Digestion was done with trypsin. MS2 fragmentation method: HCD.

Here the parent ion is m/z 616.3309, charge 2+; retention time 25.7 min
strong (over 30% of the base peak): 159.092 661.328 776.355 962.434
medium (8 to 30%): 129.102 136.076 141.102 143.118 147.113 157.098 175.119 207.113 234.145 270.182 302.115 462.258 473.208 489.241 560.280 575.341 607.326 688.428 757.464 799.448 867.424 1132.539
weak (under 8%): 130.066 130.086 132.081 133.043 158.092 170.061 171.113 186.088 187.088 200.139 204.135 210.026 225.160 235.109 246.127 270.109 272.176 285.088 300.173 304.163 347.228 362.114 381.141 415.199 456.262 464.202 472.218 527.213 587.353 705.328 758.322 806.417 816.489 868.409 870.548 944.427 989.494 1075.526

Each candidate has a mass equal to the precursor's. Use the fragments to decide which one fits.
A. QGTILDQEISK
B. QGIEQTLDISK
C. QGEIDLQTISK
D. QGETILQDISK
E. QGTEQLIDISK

E; QGTEQLIDISK.

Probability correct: 0.99
Labelled peaks:
147.11: y1
234.15: y2
347.23: y3
462.26: y4
575.34: y5
688.43: y6
816.49: y7
186.09: b2
129.10: y1-H2O
130.09: y1-NH3
270.11: b3-NH3
527.21: b5-NH3
867.42: b8-H2O
868.41: b8-NH3
158.09: a2
607.33: parent-H2O++